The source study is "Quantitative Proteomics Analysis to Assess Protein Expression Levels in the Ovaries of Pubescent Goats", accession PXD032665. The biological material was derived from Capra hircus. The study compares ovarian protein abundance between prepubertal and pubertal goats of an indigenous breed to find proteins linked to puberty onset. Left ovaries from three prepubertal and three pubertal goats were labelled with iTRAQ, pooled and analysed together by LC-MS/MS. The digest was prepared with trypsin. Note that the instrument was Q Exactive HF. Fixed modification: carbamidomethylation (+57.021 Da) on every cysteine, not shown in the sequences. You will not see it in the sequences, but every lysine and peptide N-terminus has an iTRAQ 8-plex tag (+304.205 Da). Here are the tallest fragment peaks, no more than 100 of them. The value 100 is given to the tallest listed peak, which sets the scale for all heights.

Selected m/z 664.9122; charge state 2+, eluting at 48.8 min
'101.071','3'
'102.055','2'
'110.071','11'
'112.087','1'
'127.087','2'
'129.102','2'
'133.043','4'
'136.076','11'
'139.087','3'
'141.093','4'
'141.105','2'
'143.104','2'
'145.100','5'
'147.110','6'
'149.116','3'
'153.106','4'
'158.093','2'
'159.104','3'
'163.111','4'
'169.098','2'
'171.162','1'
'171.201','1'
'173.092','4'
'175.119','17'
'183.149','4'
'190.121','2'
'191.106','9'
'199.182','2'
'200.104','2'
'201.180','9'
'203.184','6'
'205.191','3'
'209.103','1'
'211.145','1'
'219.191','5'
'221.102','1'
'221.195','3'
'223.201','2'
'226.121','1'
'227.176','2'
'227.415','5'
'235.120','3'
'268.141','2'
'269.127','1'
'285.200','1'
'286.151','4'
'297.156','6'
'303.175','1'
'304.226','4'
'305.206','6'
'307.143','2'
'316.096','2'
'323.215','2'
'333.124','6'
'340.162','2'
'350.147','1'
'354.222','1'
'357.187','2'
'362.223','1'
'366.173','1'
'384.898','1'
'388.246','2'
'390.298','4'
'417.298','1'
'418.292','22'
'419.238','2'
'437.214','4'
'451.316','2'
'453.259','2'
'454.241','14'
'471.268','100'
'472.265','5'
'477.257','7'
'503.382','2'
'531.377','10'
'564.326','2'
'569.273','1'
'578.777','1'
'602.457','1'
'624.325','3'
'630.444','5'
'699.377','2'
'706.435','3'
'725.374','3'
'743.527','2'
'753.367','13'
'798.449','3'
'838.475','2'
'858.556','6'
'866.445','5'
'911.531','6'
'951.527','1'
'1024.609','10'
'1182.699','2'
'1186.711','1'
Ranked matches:
#1 LLVLDPAQR - firm, 99%
Modifications: only the fixed ones | Calculated mass: 1327.8130 Da | Mass error: -2.4 ppm | Share of listed intensity explained: 48% | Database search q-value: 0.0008 | Measured neutral mass: 1327.810 Da | Residues the ladder does not order: P6-A7
Fragment ions: immonium Q (101.071), immonium R-NH3 (112.087), y1-NH3 (158.093), internal PA (169.098), y1 (175.119), y2-NH3 (286.151), internal PAQ (297.156), y2 (303.175), y3-NH3 (357.187), a1 (390.298), b1 (418.292), y4-NH3 (454.241), y4 (471.268), a2 (503.382), b2 (531.377), y5-NH3 (569.273), a3 (602.457), b3 (630.444), y6 (699.377), b4 (743.527), y7 (798.449), b5 (858.556), y8 (911.531)